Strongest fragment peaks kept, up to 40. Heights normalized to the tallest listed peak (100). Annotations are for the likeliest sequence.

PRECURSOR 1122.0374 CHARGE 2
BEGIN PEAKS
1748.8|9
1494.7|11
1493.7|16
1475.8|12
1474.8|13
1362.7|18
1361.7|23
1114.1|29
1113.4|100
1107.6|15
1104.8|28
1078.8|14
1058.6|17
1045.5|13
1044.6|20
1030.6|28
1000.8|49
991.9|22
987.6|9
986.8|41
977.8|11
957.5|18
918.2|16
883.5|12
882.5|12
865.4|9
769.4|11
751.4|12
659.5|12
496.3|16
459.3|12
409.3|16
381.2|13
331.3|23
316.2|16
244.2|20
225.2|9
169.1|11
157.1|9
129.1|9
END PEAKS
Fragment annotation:
331.3,y3 +SPK
459.3,y4 +Q
659.5,y6 +SI
1044.6,y10
1361.7,y13 +STE
1474.8,y14 +L
918.2,y17^2 +SSW
986.8,y18^2 +H
1078.8,y20^2 +PS
409.3,b4
496.3,b5 +S
769.4,b7 +SW
882.5,b8 +L
1000.8,b19^2
129.1,y1-H2O
751.4,b7-H2O
157.1,a2
381.2,a4
244.2,y2 or a3
865.4,b8-NH3 or y16-H2O^2
1113.4,p-H2O^2
1045.5,y10 iso1
1362.7,y13 iso1
1475.8,y14 iso1
Proposed peptide: SPSHSSWLSTEGGRDSIQSPK
Probability correct: 99%
Precursor error: -0.5 ppm
Matched intensity: 65%
Protein: Rab11 family-interacting protein 5 (Rab11fip5, Q8R361)
Taxon: Mus musculus
Neutral mass: 2242.060 Da
Stretches of unproven order: P2-S3, S6-W7, S9-E11, G12-D15, S16-I17, P20-K21

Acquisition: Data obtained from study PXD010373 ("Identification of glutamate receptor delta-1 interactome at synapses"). Taxonomy: Mus musculus. Experimental condition: strain: Swiss; material: brain synaptic membrane fraction; time: postnatal day 15; extract: immunoprecipitation, on-bead tryptic digest. Protease used: trypsin. The instrument was Orbitrap Fusion Lumos, and the fragmentation method was HCD. Fragments were measured at unit resolution, so match them within 0.5 m/z.